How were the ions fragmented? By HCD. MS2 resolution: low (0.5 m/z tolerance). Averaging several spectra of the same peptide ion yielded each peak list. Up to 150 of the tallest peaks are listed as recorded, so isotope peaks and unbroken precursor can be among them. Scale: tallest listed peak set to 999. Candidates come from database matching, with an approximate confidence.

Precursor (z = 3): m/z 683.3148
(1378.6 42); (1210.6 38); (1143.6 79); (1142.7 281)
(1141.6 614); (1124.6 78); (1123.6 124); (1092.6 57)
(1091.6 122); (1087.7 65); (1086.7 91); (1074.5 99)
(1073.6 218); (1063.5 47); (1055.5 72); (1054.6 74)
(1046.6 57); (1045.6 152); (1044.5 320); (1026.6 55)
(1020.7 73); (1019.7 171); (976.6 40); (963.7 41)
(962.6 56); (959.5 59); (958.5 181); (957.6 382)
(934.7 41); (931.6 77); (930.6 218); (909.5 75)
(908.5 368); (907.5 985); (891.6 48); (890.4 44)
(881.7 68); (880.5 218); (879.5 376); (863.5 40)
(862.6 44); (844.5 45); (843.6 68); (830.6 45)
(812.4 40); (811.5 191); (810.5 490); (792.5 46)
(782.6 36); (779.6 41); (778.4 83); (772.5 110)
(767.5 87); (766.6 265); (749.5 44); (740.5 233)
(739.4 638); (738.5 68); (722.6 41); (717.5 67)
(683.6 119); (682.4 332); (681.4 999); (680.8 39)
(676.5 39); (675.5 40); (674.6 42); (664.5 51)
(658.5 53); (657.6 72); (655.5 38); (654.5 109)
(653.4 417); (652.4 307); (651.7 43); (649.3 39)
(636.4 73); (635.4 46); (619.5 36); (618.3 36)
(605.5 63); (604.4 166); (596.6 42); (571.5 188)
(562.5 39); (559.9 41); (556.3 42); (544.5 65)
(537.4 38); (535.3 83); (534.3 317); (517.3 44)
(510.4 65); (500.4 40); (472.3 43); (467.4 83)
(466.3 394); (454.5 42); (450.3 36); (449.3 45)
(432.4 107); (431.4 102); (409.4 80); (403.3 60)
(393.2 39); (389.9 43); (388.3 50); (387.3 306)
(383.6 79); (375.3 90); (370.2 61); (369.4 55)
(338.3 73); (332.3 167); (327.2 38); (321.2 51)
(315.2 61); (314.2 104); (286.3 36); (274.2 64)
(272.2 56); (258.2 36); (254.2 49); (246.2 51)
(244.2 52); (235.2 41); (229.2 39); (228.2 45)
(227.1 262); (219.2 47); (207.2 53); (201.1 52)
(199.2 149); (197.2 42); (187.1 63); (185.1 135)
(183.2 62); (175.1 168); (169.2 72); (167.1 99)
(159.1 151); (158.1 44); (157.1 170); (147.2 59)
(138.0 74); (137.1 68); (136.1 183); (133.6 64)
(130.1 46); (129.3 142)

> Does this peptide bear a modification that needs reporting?
No, none to report.

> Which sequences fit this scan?
1) RDDFFPEPSFASWGAYR (99%)

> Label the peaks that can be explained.
136.1	Imm-Y
157.1	y1-H2O
159.1	Imm-W
175.1	y1
244.2	a2
254.2	b2-H2O
272.2	b2
338.3	y2
387.3	b3
388.3	b3 13C
409.4	y3
449.3	y4-NH3
466.3	y4
467.4	y4 13C
517.3	b4-NH3
534.3	b4
535.3	b4 13C
571.5	y10²⁺
652.4	y5
653.4	a5
739.4	y6
740.5	y6 13C
778.4	b6
779.6	b6 13C
810.5	y7
811.5	y7 13C
879.5	a7
890.4	b7-NH3
907.5	b7
908.5	b7 13C
957.6	y8
958.5	y8 13C
1044.5	y9
1045.6	y9 13C
1073.6	b9-H2O
1074.5	b9-H2O 13C
1091.6	b9
1092.6	b9 13C
1123.6	y10-H2O
1141.6	y10
1142.7	y10 13C

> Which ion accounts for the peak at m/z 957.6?
You are looking at y8 at m/z 957.6, which corresponds to the last 8 residues (FASWGAYR), charge 1+.

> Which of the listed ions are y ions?
y1, y2, y3, y4, y5, y6, y7, y8, y9 and y10.